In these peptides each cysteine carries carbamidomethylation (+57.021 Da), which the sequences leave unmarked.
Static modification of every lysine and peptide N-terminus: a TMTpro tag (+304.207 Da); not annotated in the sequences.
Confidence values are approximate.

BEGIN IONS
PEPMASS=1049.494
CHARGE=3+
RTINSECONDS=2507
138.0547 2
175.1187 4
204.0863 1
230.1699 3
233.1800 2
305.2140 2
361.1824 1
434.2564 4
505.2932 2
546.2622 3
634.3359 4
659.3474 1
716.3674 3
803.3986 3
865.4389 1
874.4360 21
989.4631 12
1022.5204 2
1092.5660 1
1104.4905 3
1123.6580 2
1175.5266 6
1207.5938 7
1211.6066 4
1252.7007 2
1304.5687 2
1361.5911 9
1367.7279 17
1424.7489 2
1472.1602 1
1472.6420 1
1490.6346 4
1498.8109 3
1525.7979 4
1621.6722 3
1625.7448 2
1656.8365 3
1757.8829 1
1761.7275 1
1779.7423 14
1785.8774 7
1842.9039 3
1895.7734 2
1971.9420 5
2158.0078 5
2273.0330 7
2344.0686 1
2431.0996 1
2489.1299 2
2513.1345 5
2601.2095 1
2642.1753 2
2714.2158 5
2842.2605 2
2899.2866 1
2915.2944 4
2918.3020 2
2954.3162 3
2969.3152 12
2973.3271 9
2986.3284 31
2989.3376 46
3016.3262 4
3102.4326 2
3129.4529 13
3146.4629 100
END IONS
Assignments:
y1+ +R: 175.1187
y3+ +GE: 361.1824
y5+ +GQ: 546.2622
y6+ +L: 659.3474
y7+ +G: 716.3674
y8+ +S: 803.3986
y9+ +A: 874.4360
y10+ +D: 989.4631
y11+ +D: 1104.4905
y12+ +A: 1175.5266
y13+ +E: 1304.5687
y14+ +G: 1361.5911
y15+ +E: 1490.6346
y16+ +M: 1621.6722
y18+ +GT: 1779.7423
y22+: 2513.1345
y23+ +E: 2642.1753
b1+ +E: 434.2564
b2+ +A: 505.2932
b3+ +E: 634.3359
b5+ +GK: 1123.6580
b6+ +E: 1252.7007
b7+ +D: 1367.7279
b8+ +G: 1424.7489
b9+ +T: 1525.7979
b10+ +M: 1656.8365
b11+ +E: 1785.8774
b12+ +G: 1842.9039
b13+ +E: 1971.9420
b15+ +AD: 2158.0078
b16+ +D: 2273.0330
b17+ +A: 2344.0686
b18+ +S: 2431.0996
b20+ +GL: 2601.2095
y18-H2O+: 1761.7275
b24-H2O+: 2954.3162
a11+: 1757.8829
precursor+: 3146.4629
tag ion: 305.2140
Call: EAEGKEDGTMEGEADDASGLGQGER
Conf.: 99%
Modifications: only the fixed ones
Organism: Rattus norvegicus
Precursor neutral mass: 3145.460 Da
Order not shown by the fragments: G4-K5, G21-Q22, G23-E24

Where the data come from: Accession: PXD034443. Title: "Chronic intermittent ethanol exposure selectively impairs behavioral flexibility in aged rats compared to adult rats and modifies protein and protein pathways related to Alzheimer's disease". The origin of the sample is Rattus norvegicus. Conditions of this sample: material: hippocampus; time: aged (70 weeks old at start); tmt mix: ethanol gavage and water gavage rats; fraction: 24. The proteins were cleaved with trypsin. Spectra were acquired on Q Exactive HF.